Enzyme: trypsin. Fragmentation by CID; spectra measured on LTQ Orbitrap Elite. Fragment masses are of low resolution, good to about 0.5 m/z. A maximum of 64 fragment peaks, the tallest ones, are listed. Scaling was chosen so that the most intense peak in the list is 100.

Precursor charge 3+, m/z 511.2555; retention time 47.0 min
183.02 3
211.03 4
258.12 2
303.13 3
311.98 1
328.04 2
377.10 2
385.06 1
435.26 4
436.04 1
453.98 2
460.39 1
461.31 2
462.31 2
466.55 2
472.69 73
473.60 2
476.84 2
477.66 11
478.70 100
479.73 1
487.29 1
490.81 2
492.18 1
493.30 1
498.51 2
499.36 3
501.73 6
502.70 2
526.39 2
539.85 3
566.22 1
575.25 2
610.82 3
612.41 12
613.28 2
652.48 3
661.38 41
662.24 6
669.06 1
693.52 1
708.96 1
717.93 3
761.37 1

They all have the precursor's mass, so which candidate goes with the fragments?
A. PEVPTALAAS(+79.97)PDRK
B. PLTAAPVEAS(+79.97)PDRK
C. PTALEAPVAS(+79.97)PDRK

Answer: B
How many b and y ions match? 5 for A, 13 for B and 6 for C.

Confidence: 99%
Matched peaks: 183.02 a2+ | 211.03 b2+ | 258.12 y4++ | 303.13 y2+ | 453.98 b5+ | 478.70 parent-H3PO4+++ | 539.85 y9++ | 575.25 y10++ | 610.82 y11++ | 612.41 y12-H3PO4++ | 661.38 y12++ | 717.93 y13++